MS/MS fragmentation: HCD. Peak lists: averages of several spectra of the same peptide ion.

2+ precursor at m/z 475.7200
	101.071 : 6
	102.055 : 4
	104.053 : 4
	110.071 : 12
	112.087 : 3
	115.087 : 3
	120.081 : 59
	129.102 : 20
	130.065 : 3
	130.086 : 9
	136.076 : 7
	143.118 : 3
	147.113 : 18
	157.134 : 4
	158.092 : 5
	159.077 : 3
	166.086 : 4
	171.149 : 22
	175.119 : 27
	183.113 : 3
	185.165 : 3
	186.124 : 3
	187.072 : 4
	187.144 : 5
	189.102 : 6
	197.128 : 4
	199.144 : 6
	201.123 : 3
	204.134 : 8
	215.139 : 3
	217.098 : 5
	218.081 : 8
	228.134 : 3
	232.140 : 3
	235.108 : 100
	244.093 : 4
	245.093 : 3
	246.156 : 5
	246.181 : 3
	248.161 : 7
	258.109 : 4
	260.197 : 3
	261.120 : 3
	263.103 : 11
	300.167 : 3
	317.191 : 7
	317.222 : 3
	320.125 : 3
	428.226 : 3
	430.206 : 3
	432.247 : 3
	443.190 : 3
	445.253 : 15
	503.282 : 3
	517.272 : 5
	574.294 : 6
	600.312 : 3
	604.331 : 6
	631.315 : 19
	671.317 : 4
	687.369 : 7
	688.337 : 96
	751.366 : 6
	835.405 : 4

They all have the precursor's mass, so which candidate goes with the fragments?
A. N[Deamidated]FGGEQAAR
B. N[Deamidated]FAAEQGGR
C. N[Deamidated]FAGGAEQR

Option: A; peptide: N[Deamidated]FGGEQAAR.

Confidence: 99%
What each peak is: 175.119 [y1] | 246.156 [y2] | 317.191 [y3] | 445.253 [y4] | 574.294 [y5] | 631.315 [y6] | 688.337 [y7] | 835.405 [y8] | 263.103 [b2] | 320.125 [b3] | 158.092 [y1-NH3] | 300.167 [y3-NH3] | 428.226 [y4-NH3] | 671.317 [y7-NH3] | 245.093 [b2-H2O] | 235.108 [a2] | 159.077 [GE-CO internal] | 187.072 [GE internal] | 244.093 [GGE internal] | 258.109 [EQ internal] | 101.071 [Q immonium] | 102.055 [E immonium] | 112.087 [R-NH3 immonium] | 120.081 [F immonium]